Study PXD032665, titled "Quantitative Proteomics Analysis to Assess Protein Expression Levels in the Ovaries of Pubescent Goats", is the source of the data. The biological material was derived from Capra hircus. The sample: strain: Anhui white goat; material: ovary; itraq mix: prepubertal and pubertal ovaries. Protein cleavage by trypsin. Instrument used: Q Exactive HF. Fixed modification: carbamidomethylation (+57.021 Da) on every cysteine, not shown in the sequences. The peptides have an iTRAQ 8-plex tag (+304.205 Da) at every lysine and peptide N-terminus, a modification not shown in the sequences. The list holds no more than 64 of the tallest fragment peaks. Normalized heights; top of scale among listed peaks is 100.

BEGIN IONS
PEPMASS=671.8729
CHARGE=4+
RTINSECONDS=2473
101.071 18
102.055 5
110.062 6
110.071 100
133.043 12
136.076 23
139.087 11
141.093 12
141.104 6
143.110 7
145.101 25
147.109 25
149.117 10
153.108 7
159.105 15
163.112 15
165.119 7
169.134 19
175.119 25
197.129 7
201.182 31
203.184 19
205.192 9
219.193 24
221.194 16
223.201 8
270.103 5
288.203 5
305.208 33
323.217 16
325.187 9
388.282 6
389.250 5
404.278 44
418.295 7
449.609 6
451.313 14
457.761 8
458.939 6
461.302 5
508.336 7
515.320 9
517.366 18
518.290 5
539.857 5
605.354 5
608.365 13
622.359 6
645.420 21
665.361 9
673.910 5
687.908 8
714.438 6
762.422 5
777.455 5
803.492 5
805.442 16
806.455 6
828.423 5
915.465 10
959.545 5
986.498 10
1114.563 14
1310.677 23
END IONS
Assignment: VLQCHKPVQASYFETLR (very strong, 99%)
Calculated monoisotopic mass: 2683.4730 Da
Matched intensity: 50%
Ions assigned:
imm Q 101.07
imm E 102.06
imm H 110.07
imm C(cam) 133.04
imm Y 136.08
int. PV-CO 169.13
y1 175.12
int. PV 197.13
y2 288.20
int. PVQ 325.19
y3 389.25
b1 404.28
b6^3 458.94
b2 517.37
y4 518.29
b3 645.42
y5 665.36
b6^2 687.91
b8-NH3^2 777.46
b4 805.44
y6 828.42
y7 915.47
y8 986.50
y9 1114.56
y11 1310.68